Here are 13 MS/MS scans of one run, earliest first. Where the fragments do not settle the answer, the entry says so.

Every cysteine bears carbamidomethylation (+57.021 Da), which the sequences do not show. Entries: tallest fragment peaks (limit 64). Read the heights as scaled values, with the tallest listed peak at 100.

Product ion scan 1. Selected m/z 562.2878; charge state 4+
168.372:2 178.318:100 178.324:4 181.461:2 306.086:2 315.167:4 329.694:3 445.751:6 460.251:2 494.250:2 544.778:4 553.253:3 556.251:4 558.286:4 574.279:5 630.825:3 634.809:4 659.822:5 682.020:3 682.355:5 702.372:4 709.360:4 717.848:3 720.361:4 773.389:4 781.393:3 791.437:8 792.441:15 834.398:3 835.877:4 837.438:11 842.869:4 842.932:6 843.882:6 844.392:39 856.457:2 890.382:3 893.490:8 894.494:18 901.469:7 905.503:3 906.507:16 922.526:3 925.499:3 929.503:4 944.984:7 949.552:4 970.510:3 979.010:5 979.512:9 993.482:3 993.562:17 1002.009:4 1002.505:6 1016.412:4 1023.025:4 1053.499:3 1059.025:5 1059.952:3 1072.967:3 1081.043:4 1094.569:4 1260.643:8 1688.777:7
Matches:
1) ADSSPVKAGVETTTPSKQSNNK [very high]
Intensity explained: 25%
Residues the ladder does not order: S4-V6, A8-G9, E11-T12, T14-S16
Peaks accounted for:
494.250,z9²⁺
544.778,z10²⁺
574.279,c6
630.825,c13²⁺
659.822,z12²⁺
682.020,z20³⁺
682.355,z20³⁺ isotope
702.372,c7
709.360,z13²⁺
720.361,z21³⁺
773.389,c16²⁺
781.393,y15²⁺
837.438,c17²⁺
901.469,c18²⁺
929.503,c10
944.984,c19²⁺
979.010,z19²⁺
979.512,z19²⁺ isotope
993.482,b20²⁺
1002.009,c20²⁺
1002.505,c20²⁺ isotope
1059.025,c21²⁺
1260.643,c13

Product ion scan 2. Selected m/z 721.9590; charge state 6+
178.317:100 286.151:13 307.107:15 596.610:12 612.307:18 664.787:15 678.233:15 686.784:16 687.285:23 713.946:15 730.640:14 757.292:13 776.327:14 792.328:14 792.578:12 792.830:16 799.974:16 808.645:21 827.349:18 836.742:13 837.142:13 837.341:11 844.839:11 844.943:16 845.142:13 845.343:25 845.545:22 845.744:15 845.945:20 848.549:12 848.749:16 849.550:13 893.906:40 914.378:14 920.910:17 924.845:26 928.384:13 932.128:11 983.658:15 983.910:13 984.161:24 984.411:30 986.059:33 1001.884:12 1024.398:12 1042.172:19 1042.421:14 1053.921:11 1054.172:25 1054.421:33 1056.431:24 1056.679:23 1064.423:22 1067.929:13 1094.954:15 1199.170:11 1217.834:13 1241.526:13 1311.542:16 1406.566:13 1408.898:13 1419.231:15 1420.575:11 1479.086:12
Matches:
1) CECGPGGHVTCQEGAACGPHEECRLEDGVQACHATGCGR [high]
Intensity explained: 23%
Taxon: Homo sapiens
Residues the ladder does not order: C1-E2, C3-G6, G7-A16, G18-P19, R24-E26, G28-R39
Peaks accounted for:
307.107,c2
678.233,c6
686.784,z13²⁺
687.285,z18³⁺
713.946,c20³⁺
799.974,c22³⁺
827.349,z22³⁺
844.839,c16²⁺
893.906,y16²⁺
924.845,c17²⁺
986.059,c26³⁺
1001.884,c19²⁺
1024.398,c27³⁺
1094.954,z19²⁺

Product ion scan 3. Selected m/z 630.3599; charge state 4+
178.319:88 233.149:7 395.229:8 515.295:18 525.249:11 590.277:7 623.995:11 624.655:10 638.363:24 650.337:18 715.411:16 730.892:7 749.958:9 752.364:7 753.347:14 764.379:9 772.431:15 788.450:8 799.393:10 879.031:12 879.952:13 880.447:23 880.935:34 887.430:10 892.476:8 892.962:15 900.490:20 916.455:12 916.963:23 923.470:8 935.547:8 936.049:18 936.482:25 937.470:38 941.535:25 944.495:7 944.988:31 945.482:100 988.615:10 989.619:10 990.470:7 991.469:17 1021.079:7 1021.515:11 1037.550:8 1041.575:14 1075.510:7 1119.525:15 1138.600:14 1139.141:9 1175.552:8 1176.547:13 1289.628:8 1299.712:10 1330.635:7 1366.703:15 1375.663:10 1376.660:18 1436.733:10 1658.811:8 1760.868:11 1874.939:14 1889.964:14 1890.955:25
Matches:
1) VQHPNGNKEKNVPLPVIAELPPK [high]
Intensity explained: 15%
Taxon: Homo sapiens
Residues the ladder does not order: V1-P4, N5-G6, K10-I17, A18-E19, L20-K23
Peaks accounted for:
638.363,z6
650.337,c6
749.958,z14²⁺
764.379,c7
892.476,c8
935.547,z17²⁺
936.049,z17²⁺ isotope
941.535,c17²⁺
1021.079,z19²⁺
1021.515,c9
1041.575,c19²⁺

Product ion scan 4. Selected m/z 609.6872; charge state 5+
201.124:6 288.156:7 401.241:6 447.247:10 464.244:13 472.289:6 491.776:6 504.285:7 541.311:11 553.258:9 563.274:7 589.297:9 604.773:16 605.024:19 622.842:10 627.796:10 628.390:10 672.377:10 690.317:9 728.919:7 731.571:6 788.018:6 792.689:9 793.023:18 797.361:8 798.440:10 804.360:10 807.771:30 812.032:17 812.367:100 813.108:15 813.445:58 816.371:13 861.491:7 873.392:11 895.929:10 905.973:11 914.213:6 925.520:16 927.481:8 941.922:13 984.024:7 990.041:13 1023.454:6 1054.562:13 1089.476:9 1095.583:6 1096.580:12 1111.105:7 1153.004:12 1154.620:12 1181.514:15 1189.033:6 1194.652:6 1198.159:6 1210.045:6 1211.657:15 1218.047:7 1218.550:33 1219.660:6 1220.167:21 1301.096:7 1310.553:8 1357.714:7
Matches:
1) SRWQQGNVFSCSVMHEALHNHYTQK [low]
Peaks accounted for:
288.156,c4²⁺
447.247,c3

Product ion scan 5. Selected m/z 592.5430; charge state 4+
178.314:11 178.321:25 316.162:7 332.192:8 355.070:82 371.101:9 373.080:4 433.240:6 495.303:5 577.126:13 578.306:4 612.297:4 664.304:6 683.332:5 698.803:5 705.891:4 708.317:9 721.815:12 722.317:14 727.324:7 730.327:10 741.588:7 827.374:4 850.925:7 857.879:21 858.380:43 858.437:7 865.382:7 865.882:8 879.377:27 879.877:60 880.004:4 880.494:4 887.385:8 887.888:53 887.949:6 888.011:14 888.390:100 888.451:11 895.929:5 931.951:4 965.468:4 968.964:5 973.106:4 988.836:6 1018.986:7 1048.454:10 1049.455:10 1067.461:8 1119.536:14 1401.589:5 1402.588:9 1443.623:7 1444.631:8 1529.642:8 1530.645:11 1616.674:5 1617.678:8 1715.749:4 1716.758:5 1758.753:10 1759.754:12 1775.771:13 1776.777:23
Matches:
1) KGETFSCM(ox)VGHEALPLAFTQK [high]
Intensity explained: 7%
Residues the ladder does not order: K1-E3, F5-C7, V9-E12, A13-L16, A17-Q20
Peaks accounted for:
332.192,c3
433.240,c4
578.306,z5
698.803,c12²⁺
705.891,y13²⁺
827.374,c7
895.929,c16²⁺
1018.986,z18²⁺
1119.536,c20²⁺

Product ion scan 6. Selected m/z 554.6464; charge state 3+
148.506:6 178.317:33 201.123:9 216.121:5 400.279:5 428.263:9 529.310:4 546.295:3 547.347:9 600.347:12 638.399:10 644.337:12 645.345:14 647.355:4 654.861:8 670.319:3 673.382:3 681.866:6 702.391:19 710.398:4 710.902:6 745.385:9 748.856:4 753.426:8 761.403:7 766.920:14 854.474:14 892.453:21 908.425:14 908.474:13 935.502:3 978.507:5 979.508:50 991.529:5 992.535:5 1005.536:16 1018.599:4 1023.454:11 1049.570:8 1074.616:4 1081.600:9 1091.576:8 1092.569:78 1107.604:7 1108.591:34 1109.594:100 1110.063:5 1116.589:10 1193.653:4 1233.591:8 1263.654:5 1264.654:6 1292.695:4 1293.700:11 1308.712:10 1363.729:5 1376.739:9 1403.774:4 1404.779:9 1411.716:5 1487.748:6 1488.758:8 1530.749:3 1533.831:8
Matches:
1) IESLEEEIRFLRK [high]
Intensity explained: 15%
Taxon: Homo sapiens
Residues the ladder does not order: I1-E2, S3-E5, E6-R9
Peaks accounted for:
400.279,z3
547.347,z4
702.391,z11²⁺
710.398,y11²⁺
710.902,y11²⁺ isotope
766.920,c12²⁺
1074.616,z8
1116.589,c9
1263.654,c10
1264.654,c10 isotope
1376.739,c11
1403.774,z11
1404.779,z11+H
1533.831,z12+H

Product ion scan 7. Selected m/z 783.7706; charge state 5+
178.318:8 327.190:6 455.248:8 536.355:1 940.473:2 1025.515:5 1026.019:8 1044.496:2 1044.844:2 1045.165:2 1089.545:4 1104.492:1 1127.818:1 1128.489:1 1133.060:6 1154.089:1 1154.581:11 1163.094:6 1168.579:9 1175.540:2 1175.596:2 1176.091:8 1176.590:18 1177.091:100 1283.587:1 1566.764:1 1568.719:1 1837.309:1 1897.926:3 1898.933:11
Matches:
1) VKYKDHSPCYGYQWLSEEHQDAYHSANLVFSR [low]
Peaks accounted for:
536.355,c4
1104.492,c27³⁺
1175.540,y29³⁺
1175.596,y10-H2O
1176.590,y10-NH3

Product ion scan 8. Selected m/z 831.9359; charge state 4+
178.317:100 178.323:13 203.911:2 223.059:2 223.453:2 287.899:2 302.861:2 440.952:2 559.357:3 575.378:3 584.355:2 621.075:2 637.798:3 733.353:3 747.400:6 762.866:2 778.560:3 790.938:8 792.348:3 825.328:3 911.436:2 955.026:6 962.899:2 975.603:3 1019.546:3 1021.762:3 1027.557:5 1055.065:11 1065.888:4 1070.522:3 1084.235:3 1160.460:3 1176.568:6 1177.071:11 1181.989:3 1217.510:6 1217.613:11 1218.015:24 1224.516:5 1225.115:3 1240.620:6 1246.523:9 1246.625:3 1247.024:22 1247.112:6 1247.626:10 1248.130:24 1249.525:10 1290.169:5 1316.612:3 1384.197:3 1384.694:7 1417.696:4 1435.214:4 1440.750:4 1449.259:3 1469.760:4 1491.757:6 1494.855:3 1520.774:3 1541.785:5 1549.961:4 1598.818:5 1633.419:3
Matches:
1) QVGSGVTTDQVQAEAKESGPTTYKVTSTLTIK [high]
Intensity explained: 24%
Residues the ladder does not order: Q1-G5, V6-T8, D9-Q12, A15-E17, S18-Y23, V25-S27, T28-T30
Peaks accounted for:
559.357,z5
575.378,y5
747.400,c8
790.938,z15²⁺
955.026,z18²⁺
1019.546,z19²⁺
1027.557,y19²⁺
1055.065,z20²⁺
1065.888,c31³⁺
1176.568,c23²⁺
1177.071,c23²⁺ isotope
1217.613,c12
1240.620,c24²⁺
1384.197,c27²⁺
1384.694,c27²⁺ isotope
1417.696,c14
1440.750,z27²⁺
1541.785,c30²⁺

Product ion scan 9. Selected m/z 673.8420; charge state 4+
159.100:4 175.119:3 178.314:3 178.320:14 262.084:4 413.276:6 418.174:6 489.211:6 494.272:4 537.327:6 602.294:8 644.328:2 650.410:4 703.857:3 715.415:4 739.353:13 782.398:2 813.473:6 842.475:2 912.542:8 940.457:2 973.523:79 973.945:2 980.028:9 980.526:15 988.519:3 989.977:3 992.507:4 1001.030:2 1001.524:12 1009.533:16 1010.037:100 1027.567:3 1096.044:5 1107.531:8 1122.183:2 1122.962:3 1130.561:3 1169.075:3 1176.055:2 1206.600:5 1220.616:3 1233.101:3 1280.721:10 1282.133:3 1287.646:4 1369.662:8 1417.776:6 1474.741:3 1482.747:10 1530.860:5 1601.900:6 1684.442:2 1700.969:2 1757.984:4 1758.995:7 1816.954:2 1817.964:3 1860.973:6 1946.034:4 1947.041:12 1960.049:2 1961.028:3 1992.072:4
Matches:
1) GPSVFPLAPCSRSTSESTAALGCLVK [low]
Peaks accounted for:
715.415,c7
782.398,z15²⁺
989.977,z19²⁺
1096.044,c22²⁺
1130.561,c11
1176.055,c23²⁺
1220.616,z12+H
1282.133,c25²⁺
1474.741,c14

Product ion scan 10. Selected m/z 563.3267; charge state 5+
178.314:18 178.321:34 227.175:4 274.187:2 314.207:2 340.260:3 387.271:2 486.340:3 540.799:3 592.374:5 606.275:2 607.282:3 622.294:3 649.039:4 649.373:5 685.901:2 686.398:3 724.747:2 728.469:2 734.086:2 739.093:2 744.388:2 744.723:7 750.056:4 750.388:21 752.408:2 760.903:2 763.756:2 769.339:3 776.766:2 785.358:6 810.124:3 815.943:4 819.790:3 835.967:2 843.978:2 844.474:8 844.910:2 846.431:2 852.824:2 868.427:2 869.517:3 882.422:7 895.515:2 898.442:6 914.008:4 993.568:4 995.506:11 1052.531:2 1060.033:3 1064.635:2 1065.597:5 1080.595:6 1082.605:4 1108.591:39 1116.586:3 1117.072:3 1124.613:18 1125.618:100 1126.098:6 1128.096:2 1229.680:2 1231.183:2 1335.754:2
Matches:
1) KQLVEIEKVVLHPNYHQVDIGLIK [high]
Intensity explained: 11%
Taxon: Homo sapiens
Residues the ladder does not order: E7-V10, L11-H16, Q17-V18, D19-G21, L22-K24
Peaks accounted for:
274.187,c2
387.271,c3
486.340,c4
592.374,c10²⁺
649.039,c16³⁺
649.373,c16³⁺ isotope
724.747,c18³⁺
728.469,c6
739.093,y19³⁺
776.766,z20³⁺
815.943,z14²⁺
819.790,c21³⁺
852.824,y22³⁺
869.517,z8
895.515,y23³⁺
914.008,y16-H2O²⁺

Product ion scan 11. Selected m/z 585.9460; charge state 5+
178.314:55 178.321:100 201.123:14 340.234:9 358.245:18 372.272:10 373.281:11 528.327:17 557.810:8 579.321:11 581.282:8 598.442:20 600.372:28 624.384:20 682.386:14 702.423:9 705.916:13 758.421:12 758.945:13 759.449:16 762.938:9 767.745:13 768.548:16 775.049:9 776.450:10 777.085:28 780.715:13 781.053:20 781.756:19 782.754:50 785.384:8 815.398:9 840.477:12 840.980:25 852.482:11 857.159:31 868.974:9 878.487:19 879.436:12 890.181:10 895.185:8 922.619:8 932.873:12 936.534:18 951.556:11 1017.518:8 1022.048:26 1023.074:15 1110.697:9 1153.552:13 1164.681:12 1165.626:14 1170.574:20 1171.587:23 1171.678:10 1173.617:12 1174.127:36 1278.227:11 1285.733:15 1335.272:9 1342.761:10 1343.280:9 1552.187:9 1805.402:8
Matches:
1) QLVEIEKVVLHPNYHQVDIGLIKLK [very high]
Intensity explained: 33%
Taxon: Homo sapiens
Residues the ladder does not order: Q1-L2, E4-I5, E6-K7, L10-P12, Q16-D18, I19-G20
Peaks accounted for:
358.245,c3
372.272,z3
373.281,z3+H
528.327,c9²⁺
598.442,z5
600.372,c5
624.384,z11²⁺
705.916,z12²⁺
758.945,c13²⁺
759.449,c13²⁺ isotope
762.938,z13²⁺
768.548,z7
776.450,z20³⁺
777.085,c20³⁺
840.477,b7
852.482,c22³⁺
857.159,z22³⁺
890.181,z23³⁺
895.185,c23³⁺
932.873,c24³⁺
936.534,z16²⁺
1110.697,z10
1278.227,c22²⁺

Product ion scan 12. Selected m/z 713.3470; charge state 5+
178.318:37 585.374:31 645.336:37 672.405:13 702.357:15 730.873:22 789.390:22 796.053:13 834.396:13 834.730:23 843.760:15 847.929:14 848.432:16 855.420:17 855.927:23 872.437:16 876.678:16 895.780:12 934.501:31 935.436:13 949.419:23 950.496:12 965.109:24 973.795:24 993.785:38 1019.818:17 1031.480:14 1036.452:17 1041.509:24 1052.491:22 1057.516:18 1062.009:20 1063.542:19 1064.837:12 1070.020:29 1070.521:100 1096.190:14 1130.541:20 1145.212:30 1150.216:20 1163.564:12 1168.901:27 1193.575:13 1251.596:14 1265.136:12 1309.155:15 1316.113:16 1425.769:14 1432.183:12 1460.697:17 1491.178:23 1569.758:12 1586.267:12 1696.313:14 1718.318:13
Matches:
1) VYDLHGSCSYVLAQVCHPKPGDEDFSIVLEK [very high]
Intensity explained: 48%
Taxon: Homo sapiens
Residues the ladder does not order: V1-H5, Y10-A13, Q14-V15, H17-P18, K19-G21, D24-F25, V28-E30
Peaks accounted for:
585.374,z5
645.336,c5
672.405,z6
702.357,c6
730.873,z13²⁺
789.390,c7
796.053,c21³⁺
834.396,c22³⁺
834.730,c22³⁺ isotope
847.929,z15²⁺
848.432,z15²⁺ isotope
855.420,c15²⁺
855.927,c15²⁺ isotope
872.437,z23³⁺
934.501,z8
935.436,c16²⁺
949.419,c8
973.795,z26³⁺
993.785,c26³⁺
1031.480,c27³⁺
1036.452,c9
1041.509,z18²⁺
1052.491,c18²⁺
1063.542,z9
1145.212,c30³⁺
1193.575,c21²⁺

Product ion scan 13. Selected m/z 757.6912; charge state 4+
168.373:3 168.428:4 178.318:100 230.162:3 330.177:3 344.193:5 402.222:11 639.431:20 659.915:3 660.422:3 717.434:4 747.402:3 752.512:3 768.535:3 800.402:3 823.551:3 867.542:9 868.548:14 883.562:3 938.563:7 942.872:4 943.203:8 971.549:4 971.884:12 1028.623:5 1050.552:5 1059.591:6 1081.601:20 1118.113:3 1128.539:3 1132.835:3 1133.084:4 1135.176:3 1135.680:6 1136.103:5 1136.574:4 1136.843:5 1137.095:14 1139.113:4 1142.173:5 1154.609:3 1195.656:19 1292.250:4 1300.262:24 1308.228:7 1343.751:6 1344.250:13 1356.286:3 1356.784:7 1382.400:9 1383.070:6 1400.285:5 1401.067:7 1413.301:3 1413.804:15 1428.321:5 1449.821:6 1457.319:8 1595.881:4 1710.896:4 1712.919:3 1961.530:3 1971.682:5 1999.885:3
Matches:
1) VSNQTLSLFFTVLQDVPVRDLKPAIVK [very high]
Intensity explained: 43%
Taxon: Homo sapiens
Residues the ladder does not order: T5-S7, L8-F10, T11-Q14, V16-R19, K22-P23
Peaks accounted for:
230.162,z2
639.431,z6
659.915,z12²⁺
660.422,z12²⁺ isotope
717.434,z13²⁺
747.402,c7
752.512,z7
768.535,y7
867.542,z8
868.548,z8+H
883.562,y8
971.549,z26³⁺
971.884,z26³⁺ isotope
1081.601,c19²⁺
1139.113,c20²⁺
1154.609,c10
1195.656,c21²⁺
1292.250,z23²⁺
1300.262,y23²⁺
1308.228,c23²⁺
1343.751,c24²⁺
1344.250,c24²⁺ isotope
1356.286,z24²⁺
1356.784,z24²⁺ isotope
1400.285,c25²⁺
1413.301,z25²⁺
1449.821,c26²⁺
1595.881,c14
1710.896,c15

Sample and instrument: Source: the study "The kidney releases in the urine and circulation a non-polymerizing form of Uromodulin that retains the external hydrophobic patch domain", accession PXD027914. The specimen is from Homo sapiens. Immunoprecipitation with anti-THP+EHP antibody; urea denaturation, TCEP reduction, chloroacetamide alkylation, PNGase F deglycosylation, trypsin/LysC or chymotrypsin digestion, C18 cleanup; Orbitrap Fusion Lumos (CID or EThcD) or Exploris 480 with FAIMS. The sample: method: Orbitrap Fusion Lumos, trypsin digest, EThcD. Protease for the digest: trypsin. Dissociation method: EThcD.